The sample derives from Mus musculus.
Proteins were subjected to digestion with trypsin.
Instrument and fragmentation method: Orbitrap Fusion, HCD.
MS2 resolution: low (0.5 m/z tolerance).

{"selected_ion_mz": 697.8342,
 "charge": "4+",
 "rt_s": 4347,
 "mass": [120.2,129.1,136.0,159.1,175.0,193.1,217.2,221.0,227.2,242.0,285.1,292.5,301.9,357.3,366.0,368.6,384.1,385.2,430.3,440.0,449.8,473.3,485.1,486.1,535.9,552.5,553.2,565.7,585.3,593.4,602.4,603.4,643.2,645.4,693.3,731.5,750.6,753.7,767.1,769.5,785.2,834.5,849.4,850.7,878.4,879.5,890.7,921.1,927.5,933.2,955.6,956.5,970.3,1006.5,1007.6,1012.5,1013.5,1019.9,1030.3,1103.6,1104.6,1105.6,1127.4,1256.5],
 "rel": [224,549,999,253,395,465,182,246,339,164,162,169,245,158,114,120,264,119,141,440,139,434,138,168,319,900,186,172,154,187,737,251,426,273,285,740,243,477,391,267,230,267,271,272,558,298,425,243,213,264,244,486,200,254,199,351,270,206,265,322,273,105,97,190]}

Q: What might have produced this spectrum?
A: {"GYYFHTENPFKDWPGAFEEGLKR": "near certain, 99%"}

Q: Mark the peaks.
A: F immonium (120.2), Y immonium (136.0), W immonium (159.1), y(1) (175.0), a(2) (193.1), b(2) (221.0), y(2)-H2O (285.1), y(5)^2+ (301.9), b(3) (384.1), y(7)^2+ (440.0), b(7)^2+ (449.8), y(4) (473.3), y(10)^2+ (552.5), y(5)-NH3 (585.3), y(15)^3+ (593.4), y(5) (602.4), y(5) isotope (603.4), y(11)^2+ (645.4), y(6) (731.5), b(12)^2+ (750.6), y(19)^3+ (753.7), y(13)^2+ (767.1), b(6) (769.5), b(13)-H2O^2+ (834.5), y(7) (878.4), y(7) isotope (879.5), y(9) (1006.5), y(9) isotope (1007.6), b(8) (1012.5), b(8) isotope (1013.5), y(10) (1103.6), y(10) isotope (1104.6), b(10) (1256.5)

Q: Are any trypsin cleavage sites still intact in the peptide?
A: n = 2; after K11 and K22.

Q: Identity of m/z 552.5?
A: The peak at m/z 552.5 comes from y(10)^2+, that is, the last 10 residues (PGAFEEGLKR), charge 2+.

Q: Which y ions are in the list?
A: y1, y4, y5, y6, y7, y9, y10, y11, y13, y15 and y19.

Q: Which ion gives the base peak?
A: m/z 136.0: Y immonium, the immonium ion of tyrosine.